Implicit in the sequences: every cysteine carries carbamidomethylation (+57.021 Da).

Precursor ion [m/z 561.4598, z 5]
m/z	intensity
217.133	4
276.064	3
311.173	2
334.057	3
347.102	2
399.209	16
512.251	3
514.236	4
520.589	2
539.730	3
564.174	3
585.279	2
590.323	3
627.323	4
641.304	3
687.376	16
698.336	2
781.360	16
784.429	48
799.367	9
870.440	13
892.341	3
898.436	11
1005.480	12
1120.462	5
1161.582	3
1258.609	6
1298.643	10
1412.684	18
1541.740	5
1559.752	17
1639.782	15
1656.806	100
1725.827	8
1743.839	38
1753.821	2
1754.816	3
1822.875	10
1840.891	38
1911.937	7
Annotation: 399.209 y3 +SHR, 514.236 y4 +D, 627.323 y5 +L, 1005.480 y9, 1161.582 y10 +R, 1298.643 y11 +H, 1412.684 y12 +N, 1559.752 y13 +F, 520.589 y13 3+, 1656.806 y14 +P, 1743.839 y15 +S, 1840.891 y16 +P, 1911.937 y17 +A, 892.341 b10, 698.336 y12-NH3 2+, 1541.740 y13-H2O, 1639.782 y14-NH3, 1725.827 y15-H2O, 1822.875 y16-H2O, 311.173 b4-H2O, 276.064 int CD, 347.102 int CDA
Interpretation: VASASGGSCDAPSPFNHRPGSHLDSHR
Chance of being right: 0.90
Mods: only the fixed ones
Formula: C115H175N41O40S
Theoretical neutral mass: 2802.2641 Da
Share of listed intensity explained: 68%
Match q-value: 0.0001
Measured neutral mass: 2802.263 Da

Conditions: The material is from Rattus norvegicus. Experimental condition: material: bone marrow mesenchymal stem cells (lysate); pull-down: IgG control; extract: immunoprecipitate. Digestion of the proteins employed trypsin. Recorded on Q Exactive. Processing: isotope clusters collapsed and converted to charge 1; other peaks left as measured.